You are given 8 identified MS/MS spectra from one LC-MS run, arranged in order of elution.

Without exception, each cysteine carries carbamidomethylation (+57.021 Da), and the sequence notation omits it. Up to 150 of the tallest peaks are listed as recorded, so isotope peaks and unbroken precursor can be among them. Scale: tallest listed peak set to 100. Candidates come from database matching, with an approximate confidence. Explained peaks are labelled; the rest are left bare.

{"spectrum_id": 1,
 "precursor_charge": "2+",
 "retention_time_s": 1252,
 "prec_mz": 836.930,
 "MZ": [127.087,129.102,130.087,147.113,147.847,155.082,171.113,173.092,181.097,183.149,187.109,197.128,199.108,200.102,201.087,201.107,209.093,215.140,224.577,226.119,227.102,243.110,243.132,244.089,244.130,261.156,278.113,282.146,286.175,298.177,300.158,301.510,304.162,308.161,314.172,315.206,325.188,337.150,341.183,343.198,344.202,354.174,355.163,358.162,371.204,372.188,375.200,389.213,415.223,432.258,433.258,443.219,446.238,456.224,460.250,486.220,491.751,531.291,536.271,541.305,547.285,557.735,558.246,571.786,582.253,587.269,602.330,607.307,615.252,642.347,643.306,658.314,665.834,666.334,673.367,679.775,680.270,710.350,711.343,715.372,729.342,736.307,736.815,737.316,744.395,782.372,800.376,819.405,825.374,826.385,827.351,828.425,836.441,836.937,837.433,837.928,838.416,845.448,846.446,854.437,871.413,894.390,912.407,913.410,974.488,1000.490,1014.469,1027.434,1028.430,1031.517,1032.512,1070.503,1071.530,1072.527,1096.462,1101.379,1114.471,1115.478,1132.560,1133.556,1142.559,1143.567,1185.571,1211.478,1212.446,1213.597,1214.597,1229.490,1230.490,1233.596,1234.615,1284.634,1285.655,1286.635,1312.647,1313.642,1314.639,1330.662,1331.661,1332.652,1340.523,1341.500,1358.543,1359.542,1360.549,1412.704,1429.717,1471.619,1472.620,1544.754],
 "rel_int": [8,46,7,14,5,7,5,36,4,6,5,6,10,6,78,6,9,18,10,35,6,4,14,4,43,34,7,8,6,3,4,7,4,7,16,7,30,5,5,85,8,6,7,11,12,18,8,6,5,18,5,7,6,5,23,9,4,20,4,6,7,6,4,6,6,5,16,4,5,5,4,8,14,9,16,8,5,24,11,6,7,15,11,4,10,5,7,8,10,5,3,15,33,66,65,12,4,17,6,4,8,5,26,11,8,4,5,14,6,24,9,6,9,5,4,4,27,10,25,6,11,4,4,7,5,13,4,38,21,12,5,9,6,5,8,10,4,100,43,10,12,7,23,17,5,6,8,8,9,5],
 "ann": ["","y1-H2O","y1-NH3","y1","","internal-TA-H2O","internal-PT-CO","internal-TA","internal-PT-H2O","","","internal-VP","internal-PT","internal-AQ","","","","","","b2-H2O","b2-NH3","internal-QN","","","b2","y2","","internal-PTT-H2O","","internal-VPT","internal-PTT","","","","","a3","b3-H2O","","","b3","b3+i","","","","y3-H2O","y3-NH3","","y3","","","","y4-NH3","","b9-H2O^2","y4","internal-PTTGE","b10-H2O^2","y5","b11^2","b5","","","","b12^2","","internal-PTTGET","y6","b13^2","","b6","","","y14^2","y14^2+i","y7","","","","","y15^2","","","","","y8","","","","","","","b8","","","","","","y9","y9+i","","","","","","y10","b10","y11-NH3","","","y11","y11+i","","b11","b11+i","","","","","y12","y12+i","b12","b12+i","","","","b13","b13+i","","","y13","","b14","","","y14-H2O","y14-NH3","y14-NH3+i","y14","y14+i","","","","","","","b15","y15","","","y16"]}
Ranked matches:
- KDVPTTGETAAAAAQNK, firm
Modified residues: none
Elemental formula: C69H117N21O27
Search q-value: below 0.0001

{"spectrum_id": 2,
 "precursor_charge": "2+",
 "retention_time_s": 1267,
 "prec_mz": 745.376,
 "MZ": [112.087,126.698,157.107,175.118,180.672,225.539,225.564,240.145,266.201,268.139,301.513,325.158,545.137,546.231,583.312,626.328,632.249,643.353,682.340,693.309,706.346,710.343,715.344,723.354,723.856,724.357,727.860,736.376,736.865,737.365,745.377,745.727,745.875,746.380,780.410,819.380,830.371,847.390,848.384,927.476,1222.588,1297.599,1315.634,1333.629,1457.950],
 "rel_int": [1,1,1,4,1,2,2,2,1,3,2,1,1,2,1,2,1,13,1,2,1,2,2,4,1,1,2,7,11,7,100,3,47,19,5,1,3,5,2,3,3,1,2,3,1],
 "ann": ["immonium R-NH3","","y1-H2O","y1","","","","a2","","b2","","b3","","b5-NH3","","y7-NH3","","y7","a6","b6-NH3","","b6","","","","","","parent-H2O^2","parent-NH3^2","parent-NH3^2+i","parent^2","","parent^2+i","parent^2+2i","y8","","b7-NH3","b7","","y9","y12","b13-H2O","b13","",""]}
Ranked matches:
- (-17.03)-QRGTHFHPGTGVGR, good
Modified residues: cyclisation to pyroglutamate on the N-terminus
Elemental formula: C64H96N24O18
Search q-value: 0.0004
From protein: Large ribosomal subunit protein bL27 (rpmA, A0ABY6I7Z9)
Position in protein: 40-53

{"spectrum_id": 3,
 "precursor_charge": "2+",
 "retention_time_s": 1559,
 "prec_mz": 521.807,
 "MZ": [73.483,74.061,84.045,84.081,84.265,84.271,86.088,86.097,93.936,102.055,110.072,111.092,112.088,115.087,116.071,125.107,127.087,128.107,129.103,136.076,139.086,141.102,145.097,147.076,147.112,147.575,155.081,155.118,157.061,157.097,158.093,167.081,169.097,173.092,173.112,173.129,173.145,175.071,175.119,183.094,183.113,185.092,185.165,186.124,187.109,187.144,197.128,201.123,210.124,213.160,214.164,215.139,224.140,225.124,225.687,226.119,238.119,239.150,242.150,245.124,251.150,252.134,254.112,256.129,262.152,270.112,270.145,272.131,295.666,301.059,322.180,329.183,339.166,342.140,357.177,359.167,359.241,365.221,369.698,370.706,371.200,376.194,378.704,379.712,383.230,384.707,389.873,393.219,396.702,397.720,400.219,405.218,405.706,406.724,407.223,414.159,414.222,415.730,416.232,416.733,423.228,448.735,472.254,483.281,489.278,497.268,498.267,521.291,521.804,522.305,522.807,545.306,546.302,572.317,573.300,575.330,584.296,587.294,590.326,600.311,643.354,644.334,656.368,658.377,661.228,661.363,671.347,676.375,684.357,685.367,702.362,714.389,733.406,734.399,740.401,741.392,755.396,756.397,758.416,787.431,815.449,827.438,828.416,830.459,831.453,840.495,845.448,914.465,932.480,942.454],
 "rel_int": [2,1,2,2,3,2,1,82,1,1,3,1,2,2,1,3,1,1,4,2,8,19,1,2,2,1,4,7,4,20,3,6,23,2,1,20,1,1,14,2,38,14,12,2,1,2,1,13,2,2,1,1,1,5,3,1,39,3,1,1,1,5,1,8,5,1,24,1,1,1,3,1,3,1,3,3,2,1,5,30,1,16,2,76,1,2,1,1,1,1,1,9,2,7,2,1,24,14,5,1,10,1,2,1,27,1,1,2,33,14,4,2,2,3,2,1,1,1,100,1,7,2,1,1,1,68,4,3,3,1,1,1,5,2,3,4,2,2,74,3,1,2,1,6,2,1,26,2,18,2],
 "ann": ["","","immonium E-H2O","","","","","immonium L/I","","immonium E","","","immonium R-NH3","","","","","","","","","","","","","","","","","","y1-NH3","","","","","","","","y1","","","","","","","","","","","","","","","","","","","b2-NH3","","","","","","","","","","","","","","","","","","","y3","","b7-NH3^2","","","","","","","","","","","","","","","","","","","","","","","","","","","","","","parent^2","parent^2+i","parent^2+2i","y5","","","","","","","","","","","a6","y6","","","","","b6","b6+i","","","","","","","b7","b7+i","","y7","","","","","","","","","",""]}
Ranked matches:
- VREIGEALR, good
Modified residues: none
Elemental formula: C44H79N15O14
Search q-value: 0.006

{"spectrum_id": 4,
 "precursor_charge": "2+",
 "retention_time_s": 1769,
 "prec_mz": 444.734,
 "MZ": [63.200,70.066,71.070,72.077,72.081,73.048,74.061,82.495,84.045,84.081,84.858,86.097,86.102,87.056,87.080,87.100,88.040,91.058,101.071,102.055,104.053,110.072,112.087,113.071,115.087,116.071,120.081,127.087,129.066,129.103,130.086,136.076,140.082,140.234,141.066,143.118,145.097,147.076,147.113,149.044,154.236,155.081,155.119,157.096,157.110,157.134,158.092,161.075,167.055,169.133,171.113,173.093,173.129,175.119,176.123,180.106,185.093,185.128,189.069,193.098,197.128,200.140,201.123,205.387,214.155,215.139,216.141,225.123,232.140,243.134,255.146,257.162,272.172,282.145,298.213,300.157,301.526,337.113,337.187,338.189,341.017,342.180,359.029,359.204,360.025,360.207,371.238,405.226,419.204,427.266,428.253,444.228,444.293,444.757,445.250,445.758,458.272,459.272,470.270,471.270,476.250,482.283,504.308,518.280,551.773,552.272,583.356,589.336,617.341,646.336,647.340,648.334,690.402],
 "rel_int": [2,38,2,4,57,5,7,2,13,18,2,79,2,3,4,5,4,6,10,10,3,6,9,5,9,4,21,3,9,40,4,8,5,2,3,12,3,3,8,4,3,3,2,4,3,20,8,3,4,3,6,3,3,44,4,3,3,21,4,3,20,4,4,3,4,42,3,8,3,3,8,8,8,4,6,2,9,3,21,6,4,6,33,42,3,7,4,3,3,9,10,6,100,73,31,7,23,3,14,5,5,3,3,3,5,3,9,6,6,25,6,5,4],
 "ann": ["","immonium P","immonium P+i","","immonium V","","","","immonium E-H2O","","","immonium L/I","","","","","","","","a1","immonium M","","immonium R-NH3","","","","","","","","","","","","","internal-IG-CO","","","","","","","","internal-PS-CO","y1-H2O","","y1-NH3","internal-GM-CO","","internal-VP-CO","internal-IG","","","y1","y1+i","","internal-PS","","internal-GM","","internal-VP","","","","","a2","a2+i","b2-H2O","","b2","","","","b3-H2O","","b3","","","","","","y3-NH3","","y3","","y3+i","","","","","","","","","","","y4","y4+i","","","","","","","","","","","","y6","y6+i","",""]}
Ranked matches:
- EIGMVPSR, good
Modified residues: none
Elemental formula: C37H65N11O12S
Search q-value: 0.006

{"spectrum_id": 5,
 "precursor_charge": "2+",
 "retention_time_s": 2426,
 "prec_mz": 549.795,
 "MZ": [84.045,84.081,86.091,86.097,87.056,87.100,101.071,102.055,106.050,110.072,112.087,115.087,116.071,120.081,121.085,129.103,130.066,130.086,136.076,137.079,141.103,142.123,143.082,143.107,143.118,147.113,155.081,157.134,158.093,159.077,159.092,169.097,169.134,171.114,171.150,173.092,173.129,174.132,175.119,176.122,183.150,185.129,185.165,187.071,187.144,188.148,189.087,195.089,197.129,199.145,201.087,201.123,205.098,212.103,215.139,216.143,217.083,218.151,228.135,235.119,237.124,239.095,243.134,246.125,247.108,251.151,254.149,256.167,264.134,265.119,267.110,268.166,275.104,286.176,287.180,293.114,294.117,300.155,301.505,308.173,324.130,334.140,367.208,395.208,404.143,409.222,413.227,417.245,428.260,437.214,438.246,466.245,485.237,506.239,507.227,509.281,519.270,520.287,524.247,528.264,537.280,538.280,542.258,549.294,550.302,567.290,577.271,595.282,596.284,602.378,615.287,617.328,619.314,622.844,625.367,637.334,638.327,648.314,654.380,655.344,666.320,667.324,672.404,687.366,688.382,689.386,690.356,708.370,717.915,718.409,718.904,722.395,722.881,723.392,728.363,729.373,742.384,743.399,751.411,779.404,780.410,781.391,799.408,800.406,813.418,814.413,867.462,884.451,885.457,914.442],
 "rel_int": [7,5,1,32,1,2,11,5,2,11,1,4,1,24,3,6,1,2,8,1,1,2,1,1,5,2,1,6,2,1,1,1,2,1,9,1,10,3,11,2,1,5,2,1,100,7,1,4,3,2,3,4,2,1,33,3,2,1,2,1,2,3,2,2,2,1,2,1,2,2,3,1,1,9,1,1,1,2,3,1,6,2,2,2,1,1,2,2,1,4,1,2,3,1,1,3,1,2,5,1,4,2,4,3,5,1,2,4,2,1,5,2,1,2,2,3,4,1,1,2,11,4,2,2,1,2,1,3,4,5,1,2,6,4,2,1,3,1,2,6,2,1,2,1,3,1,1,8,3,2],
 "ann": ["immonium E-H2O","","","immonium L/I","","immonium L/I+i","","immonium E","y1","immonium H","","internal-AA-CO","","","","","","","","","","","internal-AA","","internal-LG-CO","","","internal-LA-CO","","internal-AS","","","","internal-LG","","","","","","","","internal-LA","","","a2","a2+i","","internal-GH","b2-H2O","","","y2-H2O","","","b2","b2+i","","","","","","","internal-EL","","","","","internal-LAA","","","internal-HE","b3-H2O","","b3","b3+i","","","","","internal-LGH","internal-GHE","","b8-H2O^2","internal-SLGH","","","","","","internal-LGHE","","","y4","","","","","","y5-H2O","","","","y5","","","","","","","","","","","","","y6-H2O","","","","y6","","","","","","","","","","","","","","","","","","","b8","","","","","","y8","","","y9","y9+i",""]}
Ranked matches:
- TLAASLGHELS, firm
Modified residues: none
Elemental formula: C47H79N13O17
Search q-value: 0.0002

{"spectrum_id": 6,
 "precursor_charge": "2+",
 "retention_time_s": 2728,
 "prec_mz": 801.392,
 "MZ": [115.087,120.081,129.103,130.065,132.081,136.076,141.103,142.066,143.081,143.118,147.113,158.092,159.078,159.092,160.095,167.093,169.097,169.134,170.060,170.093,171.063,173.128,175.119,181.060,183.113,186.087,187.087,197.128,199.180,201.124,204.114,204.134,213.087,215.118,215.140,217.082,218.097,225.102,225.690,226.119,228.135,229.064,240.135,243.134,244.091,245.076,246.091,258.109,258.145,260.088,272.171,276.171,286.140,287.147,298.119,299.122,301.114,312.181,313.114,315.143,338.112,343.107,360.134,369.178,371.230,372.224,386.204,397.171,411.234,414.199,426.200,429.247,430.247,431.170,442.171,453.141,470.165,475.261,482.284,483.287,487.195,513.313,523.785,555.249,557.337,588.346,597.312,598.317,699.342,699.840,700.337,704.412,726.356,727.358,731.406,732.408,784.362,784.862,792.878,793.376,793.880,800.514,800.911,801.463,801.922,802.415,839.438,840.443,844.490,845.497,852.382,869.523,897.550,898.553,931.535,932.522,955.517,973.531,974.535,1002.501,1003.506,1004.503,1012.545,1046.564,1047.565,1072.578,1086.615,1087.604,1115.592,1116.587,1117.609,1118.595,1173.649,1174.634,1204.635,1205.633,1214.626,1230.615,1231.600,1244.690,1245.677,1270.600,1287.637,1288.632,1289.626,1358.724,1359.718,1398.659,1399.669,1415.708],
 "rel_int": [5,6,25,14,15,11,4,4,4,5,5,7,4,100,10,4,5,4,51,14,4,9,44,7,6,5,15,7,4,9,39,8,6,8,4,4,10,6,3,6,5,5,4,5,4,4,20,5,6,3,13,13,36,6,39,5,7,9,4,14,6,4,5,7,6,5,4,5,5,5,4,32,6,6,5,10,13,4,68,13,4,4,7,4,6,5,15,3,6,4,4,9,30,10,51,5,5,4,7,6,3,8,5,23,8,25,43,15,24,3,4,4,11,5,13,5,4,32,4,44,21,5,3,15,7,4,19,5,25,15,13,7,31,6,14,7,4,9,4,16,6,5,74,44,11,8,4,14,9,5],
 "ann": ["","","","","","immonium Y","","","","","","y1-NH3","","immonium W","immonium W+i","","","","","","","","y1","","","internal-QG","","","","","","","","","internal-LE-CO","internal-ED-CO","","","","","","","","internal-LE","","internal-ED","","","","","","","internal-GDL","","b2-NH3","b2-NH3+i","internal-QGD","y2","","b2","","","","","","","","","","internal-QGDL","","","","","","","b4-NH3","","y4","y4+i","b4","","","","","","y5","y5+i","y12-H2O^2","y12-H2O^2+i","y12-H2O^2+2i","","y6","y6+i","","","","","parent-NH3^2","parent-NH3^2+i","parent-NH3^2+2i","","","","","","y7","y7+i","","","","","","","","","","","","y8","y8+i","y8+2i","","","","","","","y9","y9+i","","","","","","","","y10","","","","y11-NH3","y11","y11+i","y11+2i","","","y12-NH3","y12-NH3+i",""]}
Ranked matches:
- WQGDLYLEDGLHR, firm
Modified residues: none
Elemental formula: C72H104N20O22
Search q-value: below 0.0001
From protein: Type II toxin-antitoxin system VapB family antitoxin (OGH68_17680, A0ABY6I808)
Position in protein: 66-78

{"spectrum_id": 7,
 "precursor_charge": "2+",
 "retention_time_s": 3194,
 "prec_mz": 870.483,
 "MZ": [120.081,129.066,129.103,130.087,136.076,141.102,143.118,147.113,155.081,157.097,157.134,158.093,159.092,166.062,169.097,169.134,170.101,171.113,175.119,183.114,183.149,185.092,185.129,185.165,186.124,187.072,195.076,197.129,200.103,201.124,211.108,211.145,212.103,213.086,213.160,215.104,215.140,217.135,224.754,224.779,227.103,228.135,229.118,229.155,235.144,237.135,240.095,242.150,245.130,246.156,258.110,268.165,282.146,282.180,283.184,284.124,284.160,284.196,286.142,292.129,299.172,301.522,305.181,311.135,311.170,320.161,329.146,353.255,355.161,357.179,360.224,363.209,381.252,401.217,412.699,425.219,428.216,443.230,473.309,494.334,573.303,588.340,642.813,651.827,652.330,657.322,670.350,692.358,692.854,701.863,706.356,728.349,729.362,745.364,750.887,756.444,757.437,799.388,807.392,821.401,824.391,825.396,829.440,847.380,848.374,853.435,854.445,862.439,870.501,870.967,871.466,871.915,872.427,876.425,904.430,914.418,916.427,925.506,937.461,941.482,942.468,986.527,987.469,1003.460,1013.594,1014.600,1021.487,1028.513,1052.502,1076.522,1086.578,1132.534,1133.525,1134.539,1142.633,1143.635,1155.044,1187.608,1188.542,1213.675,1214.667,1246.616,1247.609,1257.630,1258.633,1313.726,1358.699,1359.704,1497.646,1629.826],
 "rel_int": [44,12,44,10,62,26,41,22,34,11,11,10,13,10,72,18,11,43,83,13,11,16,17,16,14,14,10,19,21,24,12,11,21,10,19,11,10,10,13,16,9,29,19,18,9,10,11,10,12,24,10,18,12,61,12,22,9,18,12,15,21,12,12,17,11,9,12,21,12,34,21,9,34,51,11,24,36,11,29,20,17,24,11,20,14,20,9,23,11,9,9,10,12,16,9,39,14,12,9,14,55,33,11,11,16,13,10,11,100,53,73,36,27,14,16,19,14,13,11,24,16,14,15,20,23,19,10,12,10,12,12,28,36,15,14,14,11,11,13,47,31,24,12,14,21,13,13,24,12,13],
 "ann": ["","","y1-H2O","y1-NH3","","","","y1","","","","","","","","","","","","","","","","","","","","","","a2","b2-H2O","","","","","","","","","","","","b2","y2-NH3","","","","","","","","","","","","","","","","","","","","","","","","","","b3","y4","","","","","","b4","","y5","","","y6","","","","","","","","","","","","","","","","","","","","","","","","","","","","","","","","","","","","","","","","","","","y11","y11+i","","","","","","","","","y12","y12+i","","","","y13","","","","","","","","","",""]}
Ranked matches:
- VEQAVAEGAAIIDIGGVK, good
Modified residues: none
Elemental formula: C76H130N20O26
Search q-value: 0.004
From protein: Dihydropteroate synthase (folP, A0ABY6IB47)
Position in protein: 43-60

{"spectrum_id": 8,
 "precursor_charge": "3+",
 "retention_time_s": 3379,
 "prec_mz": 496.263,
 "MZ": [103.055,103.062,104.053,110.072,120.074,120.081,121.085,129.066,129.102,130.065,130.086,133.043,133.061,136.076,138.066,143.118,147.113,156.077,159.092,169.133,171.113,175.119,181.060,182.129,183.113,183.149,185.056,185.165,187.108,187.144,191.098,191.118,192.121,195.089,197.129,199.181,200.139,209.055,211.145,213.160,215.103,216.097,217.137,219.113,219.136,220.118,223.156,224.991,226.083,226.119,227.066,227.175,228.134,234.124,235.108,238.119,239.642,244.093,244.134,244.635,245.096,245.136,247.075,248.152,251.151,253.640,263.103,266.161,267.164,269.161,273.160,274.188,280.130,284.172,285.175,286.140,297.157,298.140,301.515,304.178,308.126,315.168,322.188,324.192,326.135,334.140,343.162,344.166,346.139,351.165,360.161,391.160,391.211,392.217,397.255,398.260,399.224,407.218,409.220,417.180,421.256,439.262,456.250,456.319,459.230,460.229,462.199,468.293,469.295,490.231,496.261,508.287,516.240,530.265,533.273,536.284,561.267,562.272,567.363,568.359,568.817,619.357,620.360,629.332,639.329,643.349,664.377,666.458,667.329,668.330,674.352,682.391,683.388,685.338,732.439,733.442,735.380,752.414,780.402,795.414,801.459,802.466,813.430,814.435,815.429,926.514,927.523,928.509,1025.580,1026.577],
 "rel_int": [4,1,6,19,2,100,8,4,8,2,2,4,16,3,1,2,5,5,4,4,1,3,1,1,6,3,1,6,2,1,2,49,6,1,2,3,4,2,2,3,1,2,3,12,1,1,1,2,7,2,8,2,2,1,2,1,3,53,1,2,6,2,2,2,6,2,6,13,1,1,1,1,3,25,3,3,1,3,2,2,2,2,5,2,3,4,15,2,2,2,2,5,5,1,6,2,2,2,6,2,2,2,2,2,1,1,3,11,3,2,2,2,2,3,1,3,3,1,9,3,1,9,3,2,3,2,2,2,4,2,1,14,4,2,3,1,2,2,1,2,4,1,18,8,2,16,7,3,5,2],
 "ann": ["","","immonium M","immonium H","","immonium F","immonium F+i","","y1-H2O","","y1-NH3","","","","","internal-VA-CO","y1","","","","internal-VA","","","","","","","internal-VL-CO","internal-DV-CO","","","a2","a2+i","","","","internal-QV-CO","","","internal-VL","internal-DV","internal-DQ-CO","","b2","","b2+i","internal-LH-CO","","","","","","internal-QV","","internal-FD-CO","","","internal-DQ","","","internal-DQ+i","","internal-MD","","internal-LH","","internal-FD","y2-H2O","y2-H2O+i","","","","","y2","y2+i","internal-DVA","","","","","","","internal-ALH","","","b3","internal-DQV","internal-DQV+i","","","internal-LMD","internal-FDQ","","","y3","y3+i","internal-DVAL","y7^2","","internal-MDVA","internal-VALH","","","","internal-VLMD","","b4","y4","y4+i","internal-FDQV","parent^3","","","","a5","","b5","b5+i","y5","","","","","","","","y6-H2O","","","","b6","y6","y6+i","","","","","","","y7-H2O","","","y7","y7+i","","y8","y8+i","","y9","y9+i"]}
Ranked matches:
- AFDQVLMDVALHK, firm
Modified residues: none
Elemental formula: C67H107N17O19S
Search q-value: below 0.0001
From protein: 1-deoxy-D-xylulose-5-phosphate synthase (dxs, A0ABY6ILQ8)
Position in protein: 393-405

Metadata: In terms of species, the sample is from Streptomyces peucetius subsp. caesius. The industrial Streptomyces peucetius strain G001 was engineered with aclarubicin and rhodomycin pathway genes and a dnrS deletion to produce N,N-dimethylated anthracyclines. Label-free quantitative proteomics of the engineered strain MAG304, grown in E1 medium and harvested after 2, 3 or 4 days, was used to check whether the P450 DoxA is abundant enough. The proteins were cleaved with trypsin. Precursors were fragmented using HCD; instrument: Q Exactive HF.